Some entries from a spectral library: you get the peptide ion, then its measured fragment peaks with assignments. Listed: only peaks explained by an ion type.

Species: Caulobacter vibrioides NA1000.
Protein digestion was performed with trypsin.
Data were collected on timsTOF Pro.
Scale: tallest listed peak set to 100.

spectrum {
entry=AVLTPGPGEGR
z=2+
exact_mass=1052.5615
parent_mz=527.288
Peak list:
mz 284.199 | int 3 | annotation b3
mz 335.171 | int 7 | annotation y7^2
mz 361.181 | int 2 | annotation y3
mz 367.234 | int 3 | annotation b4-H2O
mz 376.685 | int 2 | annotation y8-H2O^2
mz 385.245 | int 8 | annotation b4
mz 418.200 | int 4 | annotation y4
mz 433.230 | int 12 | annotation y9-H2O^2
mz 515.254 | int 8 | annotation y5
mz 572.279 | int 14 | annotation y6
mz 669.331 | int 100 | annotation y7
mz 770.377 | int 21 | annotation y8
mz 865.456 | int 3 | annotation y9-H2O
}
Certainty: near certain

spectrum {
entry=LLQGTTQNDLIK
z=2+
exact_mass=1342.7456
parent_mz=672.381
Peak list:
mz 227.176 | int 4 | annotation b2
mz 260.197 | int 5 | annotation y2
mz 299.172 | int 4 | annotation internal LQG
mz 343.164 | int 6 | annotation internal NDL
mz 355.235 | int 4 | annotation b3
mz 488.312 | int 5 | annotation y4
mz 550.288 | int 34 | annotation y10-H2O^2
mz 559.299 | int 39 | annotation y10^2
mz 602.356 | int 10 | annotation y5
mz 607.320 | int 4 | annotation y11-NH3^2
mz 730.404 | int 15 | annotation y6
mz 831.458 | int 15 | annotation y7
mz 932.505 | int 16 | annotation y8
mz 971.480 | int 3 | annotation b9
mz 971.511 | int 4 | annotation y9-H2O
mz 972.477 | int 3 | annotation b9 isotope
mz 989.526 | int 60 | annotation y9
mz 1100.569 | int 54 | annotation y10-NH3
mz 1117.586 | int 100 | annotation y10
mz 1230.665 | int 8 | annotation y11
mz 1343.755 | int 11 | annotation precursor
}
Certainty: near certain

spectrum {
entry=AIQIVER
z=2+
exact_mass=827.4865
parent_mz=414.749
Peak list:
mz 242.152 | int 3 | annotation internal IQ
mz 286.148 | int 3 | annotation y2-H2O
mz 287.135 | int 3 | annotation y2-NH3
mz 304.160 | int 13 | annotation y2
mz 313.189 | int 2 | annotation b3
mz 313.687 | int 14 | annotation y5-H2O^2
mz 403.230 | int 26 | annotation y3
mz 499.281 | int 3 | annotation y4-NH3
mz 516.315 | int 83 | annotation y4
mz 626.359 | int 5 | annotation y5-H2O
mz 627.352 | int 21 | annotation y5-NH3
mz 644.371 | int 100 | annotation y5
}
Certainty: near certain